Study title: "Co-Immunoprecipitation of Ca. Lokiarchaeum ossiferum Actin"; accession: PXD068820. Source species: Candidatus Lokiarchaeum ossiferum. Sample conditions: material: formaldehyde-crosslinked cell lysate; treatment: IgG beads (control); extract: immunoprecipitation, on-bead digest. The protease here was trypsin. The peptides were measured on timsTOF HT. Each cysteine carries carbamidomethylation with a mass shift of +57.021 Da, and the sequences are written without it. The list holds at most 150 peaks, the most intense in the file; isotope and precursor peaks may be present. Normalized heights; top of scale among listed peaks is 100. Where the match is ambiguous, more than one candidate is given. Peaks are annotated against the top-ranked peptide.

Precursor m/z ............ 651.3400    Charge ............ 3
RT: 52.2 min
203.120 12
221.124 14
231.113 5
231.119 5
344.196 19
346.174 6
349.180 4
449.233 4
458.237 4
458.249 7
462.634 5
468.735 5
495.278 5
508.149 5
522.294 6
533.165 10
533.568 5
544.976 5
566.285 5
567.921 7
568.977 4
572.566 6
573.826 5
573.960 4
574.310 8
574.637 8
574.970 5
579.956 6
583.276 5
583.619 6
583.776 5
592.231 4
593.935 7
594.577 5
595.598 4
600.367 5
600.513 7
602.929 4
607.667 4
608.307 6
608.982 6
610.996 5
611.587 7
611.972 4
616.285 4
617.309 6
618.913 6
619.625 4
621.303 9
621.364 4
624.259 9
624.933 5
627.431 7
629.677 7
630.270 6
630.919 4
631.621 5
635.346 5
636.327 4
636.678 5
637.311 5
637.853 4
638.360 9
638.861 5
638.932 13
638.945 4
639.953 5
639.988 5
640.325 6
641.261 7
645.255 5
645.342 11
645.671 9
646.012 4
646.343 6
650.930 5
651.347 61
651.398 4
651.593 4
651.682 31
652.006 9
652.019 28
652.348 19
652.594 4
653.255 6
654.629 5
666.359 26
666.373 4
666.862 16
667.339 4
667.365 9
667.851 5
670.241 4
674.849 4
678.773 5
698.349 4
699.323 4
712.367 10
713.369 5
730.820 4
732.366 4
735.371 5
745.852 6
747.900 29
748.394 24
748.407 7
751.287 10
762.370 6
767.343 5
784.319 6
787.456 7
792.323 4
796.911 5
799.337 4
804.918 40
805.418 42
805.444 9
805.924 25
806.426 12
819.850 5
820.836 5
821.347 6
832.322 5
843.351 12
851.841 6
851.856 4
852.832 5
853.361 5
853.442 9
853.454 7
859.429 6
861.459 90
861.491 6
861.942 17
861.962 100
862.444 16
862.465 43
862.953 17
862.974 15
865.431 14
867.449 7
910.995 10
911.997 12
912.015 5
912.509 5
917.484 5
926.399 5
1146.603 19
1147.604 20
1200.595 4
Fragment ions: y(4) at 522.294; y(5) at 621.364; y(7) at 865.431; y(8) 2+ at 468.735; y(10) at 1146.603; y(11) 2+ at 637.853; y(12) 2+ at 666.359; y(13) 2+ at 747.900; y(14) 2+ at 804.918; y(15) 2+ at 861.459; y(15) 3+ at 574.637; y(16) 2+ at 910.995; y(16) 3+ at 607.667; b(2) at 231.113; b(3) at 344.196; b(4) at 458.249; b(5) at 621.303; a(2) at 203.120; prec-H2O 3+ at 645.342; prec 3+ at 651.347; y(15) 3+ isotope at 574.970; prec-H2O 3+ isotope at 645.671; prec 3+ isotope at 651.682; prec 3+ 2nd isotope at 652.019; prec 3+ 3rd isotope at 652.348; y(12) 2+ isotope at 666.862; y(12) 2+ 2nd isotope at 667.365; y(13) 2+ isotope at 748.407; y(14) 2+ isotope at 805.418; y(14) 2+ 2nd isotope at 805.924; y(14) 2+ 3rd isotope at 806.426; y(15) 2+ isotope at 861.962; y(15) 2+ 2nd isotope at 862.465; y(10) isotope at 1147.604
Peptide matches: {"MVLNYGKPLADEVLFDK": "very strong"}
Molecular formula: C90H142N20O26S; Calculated monoisotopic mass: 1951.0125 Da; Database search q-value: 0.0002; Protein: Tetrahedral aminopeptidase (NEF87_002436, A0ABY6HRL5); Location: 30-46; Order taken from the database: P8-L9, D11-E12, L14-K17